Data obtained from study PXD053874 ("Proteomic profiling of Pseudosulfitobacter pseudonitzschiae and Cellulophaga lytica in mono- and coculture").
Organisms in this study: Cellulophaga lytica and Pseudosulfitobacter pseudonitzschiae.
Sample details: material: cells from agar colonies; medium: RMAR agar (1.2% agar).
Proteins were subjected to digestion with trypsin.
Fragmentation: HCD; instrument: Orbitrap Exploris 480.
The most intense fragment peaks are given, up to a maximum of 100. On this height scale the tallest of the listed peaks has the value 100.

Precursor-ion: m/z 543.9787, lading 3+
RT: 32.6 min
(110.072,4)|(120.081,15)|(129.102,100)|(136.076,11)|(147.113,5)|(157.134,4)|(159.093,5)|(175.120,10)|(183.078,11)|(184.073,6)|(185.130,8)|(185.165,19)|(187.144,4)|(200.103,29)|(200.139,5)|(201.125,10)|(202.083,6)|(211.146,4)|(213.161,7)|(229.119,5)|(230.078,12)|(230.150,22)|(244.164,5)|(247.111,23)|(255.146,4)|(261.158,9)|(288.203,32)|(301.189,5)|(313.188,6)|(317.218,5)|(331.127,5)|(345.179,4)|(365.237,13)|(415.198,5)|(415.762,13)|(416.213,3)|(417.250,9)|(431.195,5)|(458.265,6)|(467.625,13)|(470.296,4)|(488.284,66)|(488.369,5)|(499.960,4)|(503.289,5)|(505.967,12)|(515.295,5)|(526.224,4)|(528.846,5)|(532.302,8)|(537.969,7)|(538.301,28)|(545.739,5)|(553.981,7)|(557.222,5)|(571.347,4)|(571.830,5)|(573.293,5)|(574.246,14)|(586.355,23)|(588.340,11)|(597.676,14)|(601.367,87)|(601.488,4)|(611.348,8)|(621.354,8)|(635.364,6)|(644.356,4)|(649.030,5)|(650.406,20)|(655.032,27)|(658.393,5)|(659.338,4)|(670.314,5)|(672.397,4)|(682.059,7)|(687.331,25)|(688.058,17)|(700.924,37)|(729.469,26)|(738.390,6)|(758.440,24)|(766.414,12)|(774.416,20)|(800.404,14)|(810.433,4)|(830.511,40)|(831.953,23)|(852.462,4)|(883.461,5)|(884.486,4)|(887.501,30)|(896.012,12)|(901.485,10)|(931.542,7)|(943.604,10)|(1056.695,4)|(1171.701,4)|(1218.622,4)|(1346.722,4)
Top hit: NDTKDIITKIAELR
P(correct): 99%
Theoretical neutral mass: 1628.9097 Da; Share of listed intensity explained: 52%; Bonds covered: 13 of 13; Protein: Dipeptidyl carboxypeptidase (Celly_2846, F0RBL3); Residues: 282-295
Interpreted peaks: 157.134 internal IA-CO, 175.120 y_1, 185.130 internal IA, 201.125 internal DI-CO, 202.083 a_2, 229.119 internal DI, 230.078 b_2, 230.150 internal TK, 288.203 y_2, 301.189 y_5++, 331.127 b_3, 345.179 internal DTK, 365.237 y_6++, 415.762 y_7++, 417.250 y_3, 458.265 internal TKDI, 467.625 y_12+++, 470.296 internal KDII, 488.284 y_4, 505.967 y_13+++, 528.846 y_9++, 537.969 prec-H2O+++, 538.301 prec-NH3+++, 557.222 b_5-NH3, 571.830 b_10++, 574.246 b_5, 586.355 y_10++, 601.367 y_5, 650.406 y_11++, 659.338 a_6, 670.314 b_6-NH3, 687.331 b_6, 700.924 y_12++, 729.469 y_6, 758.440 y_13++, 800.404 b_7, 830.511 y_7, 883.461 b_8-H2O, 943.604 y_8, 1056.695 y_9, 1171.701 y_10